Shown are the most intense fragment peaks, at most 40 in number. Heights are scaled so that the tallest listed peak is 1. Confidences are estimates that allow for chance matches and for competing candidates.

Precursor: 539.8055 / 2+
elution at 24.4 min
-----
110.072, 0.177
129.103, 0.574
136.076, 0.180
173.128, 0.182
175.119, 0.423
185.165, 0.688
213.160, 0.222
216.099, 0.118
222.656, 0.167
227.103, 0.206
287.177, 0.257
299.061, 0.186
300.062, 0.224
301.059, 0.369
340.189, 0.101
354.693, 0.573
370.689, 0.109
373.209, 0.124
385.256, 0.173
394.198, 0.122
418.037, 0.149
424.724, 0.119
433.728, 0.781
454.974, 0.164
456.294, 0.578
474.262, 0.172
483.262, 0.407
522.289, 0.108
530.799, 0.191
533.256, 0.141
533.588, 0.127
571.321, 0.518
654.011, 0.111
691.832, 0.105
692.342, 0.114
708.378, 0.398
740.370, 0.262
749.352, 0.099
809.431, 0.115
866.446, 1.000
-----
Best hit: LVGTHDAPIR
Match probability: 99%
Precursor mass error: +3.1 ppm | Intensity explained: 60%
What each peak is:
110.07 → imm H
175.12 → y1
185.17 → a2
213.16 → b2
354.69 → y6++
385.26 → y3
424.72 → y8-H2O++
433.73 → y8++
456.29 → y4
474.26 → y9-H2O++
483.26 → y9++
530.80 → precursor-H2O++
571.32 → y5
708.38 → y6
809.43 → y7
866.45 → y8

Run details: The biological material was derived from Homo sapiens. How were the ions fragmented? By HCD.